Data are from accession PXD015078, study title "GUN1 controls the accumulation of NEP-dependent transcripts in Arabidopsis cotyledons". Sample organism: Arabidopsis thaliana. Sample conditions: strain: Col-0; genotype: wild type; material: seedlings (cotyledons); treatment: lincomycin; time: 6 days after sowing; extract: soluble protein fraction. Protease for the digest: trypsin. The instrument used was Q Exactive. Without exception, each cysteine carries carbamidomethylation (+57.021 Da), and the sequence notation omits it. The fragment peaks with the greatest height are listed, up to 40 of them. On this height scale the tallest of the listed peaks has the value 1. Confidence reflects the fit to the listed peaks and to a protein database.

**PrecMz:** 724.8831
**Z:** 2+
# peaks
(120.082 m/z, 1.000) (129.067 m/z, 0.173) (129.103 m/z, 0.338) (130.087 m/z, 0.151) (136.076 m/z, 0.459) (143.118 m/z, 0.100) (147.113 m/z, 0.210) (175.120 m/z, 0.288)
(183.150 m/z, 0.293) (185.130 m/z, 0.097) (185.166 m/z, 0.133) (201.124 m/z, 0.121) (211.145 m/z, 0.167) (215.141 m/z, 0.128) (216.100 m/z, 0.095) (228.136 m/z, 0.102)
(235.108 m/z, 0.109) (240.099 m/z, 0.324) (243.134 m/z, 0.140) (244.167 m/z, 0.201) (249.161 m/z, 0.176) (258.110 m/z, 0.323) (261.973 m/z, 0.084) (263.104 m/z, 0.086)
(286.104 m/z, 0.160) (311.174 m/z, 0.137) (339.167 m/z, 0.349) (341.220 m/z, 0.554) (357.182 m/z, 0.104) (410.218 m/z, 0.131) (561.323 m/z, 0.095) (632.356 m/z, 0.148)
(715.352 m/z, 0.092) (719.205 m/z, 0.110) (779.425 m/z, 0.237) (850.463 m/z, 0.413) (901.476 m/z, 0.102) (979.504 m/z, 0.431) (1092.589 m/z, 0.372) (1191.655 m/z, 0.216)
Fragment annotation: [(175.120, "y1"), (561.323, "y4"), (632.356, "y5"), (779.425, "y6"), (850.463, "y7"), (979.504, "y8"), (1092.589, "y9"), (1191.655, "y10"), (258.110, "b2"), (357.182, "b3"), (240.099, "b2-18"), (339.167, "b3-18"), (215.141, "internal LE-28"), (228.136, "internal QV"), (243.134, "internal LE"), (341.220, "internal QVL"), (120.082, "immonium F")]
Plausible peptides:
1. EQVLEAFASWLR (confidence 99%)
Modifications: none
Formula: C67H101N17O19
Calculated monoisotopic mass: 1447.7460 Da
Precursor mass error: +3.9 ppm
Share of listed intensity explained: 58%
Bonds covered: 8 of 11
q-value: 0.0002
Measured neutral mass: 1447.752 Da
Stretches of unproven order: E1-Q2, S9-L11